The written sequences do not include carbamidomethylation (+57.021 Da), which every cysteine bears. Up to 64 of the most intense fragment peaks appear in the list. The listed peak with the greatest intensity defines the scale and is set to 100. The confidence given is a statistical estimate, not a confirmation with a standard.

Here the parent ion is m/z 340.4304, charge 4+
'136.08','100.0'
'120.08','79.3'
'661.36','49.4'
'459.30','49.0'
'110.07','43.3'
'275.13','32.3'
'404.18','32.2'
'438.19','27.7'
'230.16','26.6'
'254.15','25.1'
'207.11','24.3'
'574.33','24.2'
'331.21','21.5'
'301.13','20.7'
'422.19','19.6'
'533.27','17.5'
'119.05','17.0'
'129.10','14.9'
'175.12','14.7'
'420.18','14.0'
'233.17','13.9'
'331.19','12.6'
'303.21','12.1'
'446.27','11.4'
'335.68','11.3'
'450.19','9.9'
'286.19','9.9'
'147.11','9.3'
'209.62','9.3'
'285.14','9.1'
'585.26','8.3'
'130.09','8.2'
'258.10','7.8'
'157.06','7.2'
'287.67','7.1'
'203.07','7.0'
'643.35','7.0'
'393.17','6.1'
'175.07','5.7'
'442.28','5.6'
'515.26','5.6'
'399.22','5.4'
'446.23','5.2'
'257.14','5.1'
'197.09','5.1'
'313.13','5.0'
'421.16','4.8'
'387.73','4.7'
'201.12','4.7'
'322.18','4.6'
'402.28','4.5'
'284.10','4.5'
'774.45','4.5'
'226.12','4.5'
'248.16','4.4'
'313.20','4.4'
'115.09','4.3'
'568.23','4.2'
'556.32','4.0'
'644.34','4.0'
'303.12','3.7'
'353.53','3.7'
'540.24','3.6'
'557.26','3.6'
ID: YHHFISDGVRK (prob. 0.99)
Elemental formula: C62H91N19O16 | Calculated mass: 1357.6891 Da | Explained intensity: 70% | Cleavages seen: 10 of 10 | Taxon: Homo sapiens | Measured neutral mass: 1357.692 Da | Order taken from the database: none
Fragment assignments:
| m/z | ion |
|---|---|
| 147.11 | y1 |
| 303.21 | y2 |
| 402.28 | y3 |
| 459.30 | y4 |
| 230.16 | y4(2+) |
| 574.33 | y5 |
| 287.67 | y5(2+) |
| 661.36 | y6 |
| 331.19 | y6(2+) |
| 774.45 | y7 |
| 387.73 | y7(2+) |
| 353.53 | y9(3+) |
| 399.22 | y10(3+) |
| 301.13 | b2 |
| 438.19 | b3 |
| 585.26 | b4 |
| 129.10 | y1-H2O |
| 130.09 | y1-NH3 |
| 286.19 | y2-NH3 |
| 442.28 | y4-NH3 |
| 556.32 | y5-H2O |
| 643.35 | y6-H2O |
| 644.34 | y6-NH3 |
| 322.18 | y6-H2O(2+) |
| 420.18 | b3-H2O |
| 557.26 | a4 |
| 175.07 | int SD-CO |
| 201.12 | int IS |
| 203.07 | int SD |
| 257.14 | int HF-CO |
| 275.13 | int HH |
| 285.14 | int HF |
| 313.20 | int GVR |
| 422.19 | int HHF |
| 110.07 | immonium H |
| 120.08 | immonium F |
| 136.08 | immonium Y |

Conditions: Biological source: Homo sapiens. The sample: material: stimulated saliva; extract: LysC and trypsin digest; method: nano-LC C18 reversed phase, Q Exactive HF, top12 DDA HCD. The method of fragmentation was HCD.